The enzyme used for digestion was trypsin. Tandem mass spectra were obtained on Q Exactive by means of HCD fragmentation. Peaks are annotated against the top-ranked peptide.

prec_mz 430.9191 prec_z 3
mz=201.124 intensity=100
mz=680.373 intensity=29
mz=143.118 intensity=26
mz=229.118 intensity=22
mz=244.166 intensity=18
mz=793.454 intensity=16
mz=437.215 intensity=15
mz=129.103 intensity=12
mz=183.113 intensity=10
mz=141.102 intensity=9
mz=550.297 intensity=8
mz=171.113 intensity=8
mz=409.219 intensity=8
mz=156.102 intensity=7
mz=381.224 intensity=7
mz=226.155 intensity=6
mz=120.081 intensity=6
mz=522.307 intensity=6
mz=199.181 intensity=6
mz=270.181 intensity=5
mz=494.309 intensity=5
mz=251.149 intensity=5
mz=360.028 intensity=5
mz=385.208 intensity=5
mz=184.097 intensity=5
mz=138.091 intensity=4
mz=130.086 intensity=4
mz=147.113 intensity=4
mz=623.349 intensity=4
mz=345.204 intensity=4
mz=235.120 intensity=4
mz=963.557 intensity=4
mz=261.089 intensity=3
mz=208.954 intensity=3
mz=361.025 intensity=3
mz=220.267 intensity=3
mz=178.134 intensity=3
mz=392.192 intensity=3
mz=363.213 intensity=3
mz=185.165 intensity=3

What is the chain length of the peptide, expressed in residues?
The peptide is 12 residues long.

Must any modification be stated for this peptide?
The answer is no.

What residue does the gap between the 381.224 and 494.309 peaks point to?
The observed gap, 113.085, agrees with the residue mass of leucine or isoleucine (L/I), 113.084.

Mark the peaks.
- 129.103: y1-H2O
- 130.086: y1-NH3
- 143.118: GI-CO internal
- 147.113: y1
- 171.113: GI internal
- 201.124: a2
- 226.155: y2-H2O
- 229.118: b2
- 235.120: HP internal
- 244.166: y2
- 251.149: IH internal
- 270.181: LVG internal
- 363.213: y3-H2O
- 381.224: y3
- 385.208: b4
- 437.215: GEIH internal
- 494.309: y4
- 623.349: y5
- 680.373: y6
- 793.454: y7
- 963.557: y9

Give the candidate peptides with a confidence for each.
DLVGILGEIHPK (99%)

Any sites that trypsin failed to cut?
No.

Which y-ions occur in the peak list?
y1, y2, y3, y4, y5, y6, y7 and y9.